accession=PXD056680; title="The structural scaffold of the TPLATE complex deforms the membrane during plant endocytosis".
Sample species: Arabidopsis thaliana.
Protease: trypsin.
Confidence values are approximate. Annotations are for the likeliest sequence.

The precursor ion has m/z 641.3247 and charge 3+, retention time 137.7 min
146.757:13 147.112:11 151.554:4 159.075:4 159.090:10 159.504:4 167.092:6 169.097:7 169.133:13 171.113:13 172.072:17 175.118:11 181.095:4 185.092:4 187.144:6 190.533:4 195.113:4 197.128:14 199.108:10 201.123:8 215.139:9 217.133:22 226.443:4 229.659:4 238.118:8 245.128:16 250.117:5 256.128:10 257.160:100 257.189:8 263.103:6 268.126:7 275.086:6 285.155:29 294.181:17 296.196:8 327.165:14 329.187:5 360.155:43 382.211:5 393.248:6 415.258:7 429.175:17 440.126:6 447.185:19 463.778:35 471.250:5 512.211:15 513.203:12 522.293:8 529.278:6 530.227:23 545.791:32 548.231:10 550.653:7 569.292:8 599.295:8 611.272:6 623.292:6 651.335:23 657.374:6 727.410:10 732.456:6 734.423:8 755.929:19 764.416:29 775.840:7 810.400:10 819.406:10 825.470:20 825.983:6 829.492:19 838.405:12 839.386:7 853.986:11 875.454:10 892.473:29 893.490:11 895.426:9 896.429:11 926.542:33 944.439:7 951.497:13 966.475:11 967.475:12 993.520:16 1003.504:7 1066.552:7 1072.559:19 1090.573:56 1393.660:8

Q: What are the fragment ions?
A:
  147.112 y1 +K
  294.181 y2 +F
  393.248 y3 +V
  197.128 y3++
  522.293 y4 +E
  651.335 y5 +E
  764.416 y6 +L
  892.473 y7 +Q
  993.520 y8 +T
  1090.573 y9 +P
  545.791 y9++
  819.406 y14++
  172.072 b1 +(cam)-N
  285.155 b2 +L
  382.211 b3 +P
  529.278 b4 +F
  875.454 y7-NH3
  1072.559 y9-H2O
  810.400 y14-H2O++
  268.126 b2-NH3
  257.160 a2
  327.165 PTQ internal
  360.155 PFD internal
  447.185 PFDS internal
  548.231 PFDST internal
  569.292 PTQLE internal

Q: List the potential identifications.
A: (cam)-NLPFDSTPTQLEEVFK
Confidence: 90%